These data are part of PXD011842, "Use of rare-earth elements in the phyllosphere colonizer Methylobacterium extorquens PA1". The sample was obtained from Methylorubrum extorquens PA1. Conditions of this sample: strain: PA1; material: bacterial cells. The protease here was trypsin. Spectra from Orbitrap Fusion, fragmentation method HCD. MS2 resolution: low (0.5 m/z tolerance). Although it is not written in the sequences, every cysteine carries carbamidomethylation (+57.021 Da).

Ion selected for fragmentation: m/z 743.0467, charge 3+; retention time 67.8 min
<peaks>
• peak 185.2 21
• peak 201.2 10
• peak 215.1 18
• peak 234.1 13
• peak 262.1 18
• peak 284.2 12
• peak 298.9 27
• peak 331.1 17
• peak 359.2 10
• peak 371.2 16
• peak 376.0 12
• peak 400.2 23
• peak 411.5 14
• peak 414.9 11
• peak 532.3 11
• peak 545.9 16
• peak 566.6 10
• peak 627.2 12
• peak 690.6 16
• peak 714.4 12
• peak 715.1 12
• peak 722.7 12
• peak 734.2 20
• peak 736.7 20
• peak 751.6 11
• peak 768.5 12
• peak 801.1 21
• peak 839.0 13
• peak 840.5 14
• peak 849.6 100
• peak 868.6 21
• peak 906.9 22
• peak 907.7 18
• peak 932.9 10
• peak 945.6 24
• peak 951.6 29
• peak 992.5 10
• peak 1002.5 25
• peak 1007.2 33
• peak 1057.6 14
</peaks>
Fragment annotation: {"y2 +SR": 262.1, "y10^2+": 545.9, "y14^2+": 801.1, "y15^2+ +P": 849.6, "y16^2+ +D": 906.9, "y18^2+ +SL": 1007.2, "y19^2+ +T": 1057.6, "b2 +LT": 215.1, "b6": 627.2, "b3-18": 284.2, "b16-18^2+": 868.6}
Leading candidate: LTSLDPTFFDKSQSGEIVSR (fairly high, 90%)
Modified residues: none
Theoretical neutral mass: 2226.1168 Da
Error: +0.6 ppm
Explained intensity: 39%
Bonds covered: 7 of 19
Order not fixed by the main ion series: S3-L4, T7-D10, K11-V18, S19-R20